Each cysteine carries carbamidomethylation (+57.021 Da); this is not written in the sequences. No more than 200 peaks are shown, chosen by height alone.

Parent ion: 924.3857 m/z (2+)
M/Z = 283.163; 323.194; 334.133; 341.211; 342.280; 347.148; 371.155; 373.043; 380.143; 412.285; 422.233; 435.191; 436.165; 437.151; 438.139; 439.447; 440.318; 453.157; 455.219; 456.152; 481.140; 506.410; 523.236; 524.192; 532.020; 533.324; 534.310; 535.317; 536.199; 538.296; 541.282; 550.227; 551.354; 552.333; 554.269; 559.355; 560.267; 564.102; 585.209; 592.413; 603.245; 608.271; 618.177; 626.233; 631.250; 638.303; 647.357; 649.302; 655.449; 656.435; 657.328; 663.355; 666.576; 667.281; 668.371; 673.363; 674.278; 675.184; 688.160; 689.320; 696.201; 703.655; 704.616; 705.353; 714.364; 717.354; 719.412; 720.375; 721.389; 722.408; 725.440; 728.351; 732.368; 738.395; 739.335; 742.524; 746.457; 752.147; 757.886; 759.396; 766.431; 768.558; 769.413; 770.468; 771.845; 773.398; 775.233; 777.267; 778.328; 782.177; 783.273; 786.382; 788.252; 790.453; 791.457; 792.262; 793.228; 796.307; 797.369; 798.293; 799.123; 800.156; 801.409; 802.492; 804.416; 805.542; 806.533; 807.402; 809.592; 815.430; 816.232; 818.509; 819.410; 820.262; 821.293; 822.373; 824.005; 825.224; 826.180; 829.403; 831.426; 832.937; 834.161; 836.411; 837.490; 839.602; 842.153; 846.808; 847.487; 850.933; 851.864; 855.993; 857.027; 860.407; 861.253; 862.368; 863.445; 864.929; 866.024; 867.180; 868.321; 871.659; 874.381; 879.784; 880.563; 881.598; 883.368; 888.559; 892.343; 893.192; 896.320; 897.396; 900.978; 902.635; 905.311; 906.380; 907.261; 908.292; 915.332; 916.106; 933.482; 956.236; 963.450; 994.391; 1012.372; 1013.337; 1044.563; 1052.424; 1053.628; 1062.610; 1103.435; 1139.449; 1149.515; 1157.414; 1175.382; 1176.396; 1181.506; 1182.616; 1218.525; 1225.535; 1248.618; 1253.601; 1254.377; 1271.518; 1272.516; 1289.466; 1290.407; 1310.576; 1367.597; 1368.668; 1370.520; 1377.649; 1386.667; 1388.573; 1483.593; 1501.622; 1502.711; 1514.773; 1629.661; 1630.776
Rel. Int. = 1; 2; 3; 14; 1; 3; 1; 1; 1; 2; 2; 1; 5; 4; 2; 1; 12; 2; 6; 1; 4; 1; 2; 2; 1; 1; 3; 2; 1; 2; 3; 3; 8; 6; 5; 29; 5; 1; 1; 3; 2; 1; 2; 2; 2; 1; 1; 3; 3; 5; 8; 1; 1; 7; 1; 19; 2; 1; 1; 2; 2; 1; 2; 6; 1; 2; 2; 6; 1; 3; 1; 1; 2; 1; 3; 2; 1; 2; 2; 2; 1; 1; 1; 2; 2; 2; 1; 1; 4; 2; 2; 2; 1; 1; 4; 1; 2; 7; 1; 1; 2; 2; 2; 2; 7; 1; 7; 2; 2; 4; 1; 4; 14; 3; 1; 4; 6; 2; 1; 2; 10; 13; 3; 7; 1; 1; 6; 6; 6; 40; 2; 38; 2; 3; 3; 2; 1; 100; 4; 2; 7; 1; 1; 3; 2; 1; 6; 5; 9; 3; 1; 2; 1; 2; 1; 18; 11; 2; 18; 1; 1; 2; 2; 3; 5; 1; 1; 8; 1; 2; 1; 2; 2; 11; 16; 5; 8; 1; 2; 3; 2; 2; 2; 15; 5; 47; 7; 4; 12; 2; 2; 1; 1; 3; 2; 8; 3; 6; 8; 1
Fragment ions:
y(6)	673.363
y(7)	836.411
y(11)	1310.576
y(12)	1367.597
b(9)	1012.372
b(11)	1289.466
b(14)	1629.661
b(6)-CH4SO	603.245
b(10)-H2O	1157.414
Rank 1: ADM(ox)FGEEESYNPDKVT (0.45)
Neutral mass: 1846.757 Da

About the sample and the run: The sample: run type: standard; material: synthetic tryptic peptide pool. MS/MS on Orbitrap Fusion ETD, fragmentation by CID. Origin: chemical peptide synthesis.